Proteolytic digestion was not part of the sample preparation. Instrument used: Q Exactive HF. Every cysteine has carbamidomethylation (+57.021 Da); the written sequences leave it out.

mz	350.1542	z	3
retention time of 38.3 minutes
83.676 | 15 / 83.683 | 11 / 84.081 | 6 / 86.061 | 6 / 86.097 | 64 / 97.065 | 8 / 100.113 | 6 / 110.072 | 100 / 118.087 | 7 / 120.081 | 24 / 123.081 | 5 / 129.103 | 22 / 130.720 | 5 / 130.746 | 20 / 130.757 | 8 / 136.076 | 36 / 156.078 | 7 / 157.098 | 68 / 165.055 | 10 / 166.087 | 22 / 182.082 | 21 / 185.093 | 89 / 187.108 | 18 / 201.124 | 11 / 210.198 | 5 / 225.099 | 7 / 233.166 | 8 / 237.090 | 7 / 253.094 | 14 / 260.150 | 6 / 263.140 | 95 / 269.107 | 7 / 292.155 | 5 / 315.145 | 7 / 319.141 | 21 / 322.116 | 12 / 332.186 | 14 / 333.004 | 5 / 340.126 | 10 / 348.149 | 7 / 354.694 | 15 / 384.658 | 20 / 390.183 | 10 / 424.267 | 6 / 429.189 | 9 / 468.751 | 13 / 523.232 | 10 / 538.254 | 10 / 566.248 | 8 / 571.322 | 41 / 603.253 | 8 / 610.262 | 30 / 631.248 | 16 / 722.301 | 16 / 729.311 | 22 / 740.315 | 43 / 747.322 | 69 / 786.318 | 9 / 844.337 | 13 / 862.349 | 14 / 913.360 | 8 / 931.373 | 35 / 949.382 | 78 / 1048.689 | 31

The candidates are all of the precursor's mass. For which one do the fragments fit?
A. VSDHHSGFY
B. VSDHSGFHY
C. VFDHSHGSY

VSDHSGFHY, listed as B. Ion types: b and y; matched: 6 for A, 8 for B and 2 for C.

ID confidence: 0.99
Labelled peaks:
- 182.082: y1
- 319.141: y2
- 523.232: y4
- 610.262: y5
- 747.322: y6
- 862.349: y7
- 949.382: y8
- 187.108: b2
- 729.311: y6-H2O
- 844.337: y7-H2O
- 931.373: y8-H2O
- 322.116: int. SDH-H2O
- 340.126: int. SDH
- 429.189: int. HSGF
- 110.072: immonium H
- 120.081: immonium F
- 136.076: immonium Y